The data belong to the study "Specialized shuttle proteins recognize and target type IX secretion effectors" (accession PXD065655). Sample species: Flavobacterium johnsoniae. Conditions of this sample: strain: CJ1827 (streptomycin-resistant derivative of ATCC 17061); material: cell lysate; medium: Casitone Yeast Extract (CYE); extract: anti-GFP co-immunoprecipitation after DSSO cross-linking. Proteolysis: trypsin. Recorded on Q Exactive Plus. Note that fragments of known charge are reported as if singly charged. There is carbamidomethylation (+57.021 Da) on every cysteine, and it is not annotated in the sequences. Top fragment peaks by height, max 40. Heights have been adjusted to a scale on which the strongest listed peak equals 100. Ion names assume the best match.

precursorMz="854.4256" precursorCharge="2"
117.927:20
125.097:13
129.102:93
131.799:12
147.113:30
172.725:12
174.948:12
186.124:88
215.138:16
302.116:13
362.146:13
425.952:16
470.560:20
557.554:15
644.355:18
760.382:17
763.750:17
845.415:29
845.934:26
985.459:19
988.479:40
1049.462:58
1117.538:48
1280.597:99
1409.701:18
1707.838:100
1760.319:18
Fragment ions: 147.113 = y1 | 760.382 = y7 | 1117.538 = y10 | 1280.597 = y11 | 129.102 = y1-H2O | 215.138 = a2 | 845.415 = precursor-H2O^2+ | 1707.838 = precursor
Sequence: ELGKYEVEDQIDAAK [highly likely, 90%]
Modified residues: none | Formula: C74H118N18O28 | Calculated monoisotopic mass: 1706.8363 Da | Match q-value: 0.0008 | From protein: Dipeptidyl-peptidase-4 (SAMN05444388_101522, A0A1M5GQZ5) | Taxon: Flavobacterium johnsoniae | Observed mass: 1706.837 Da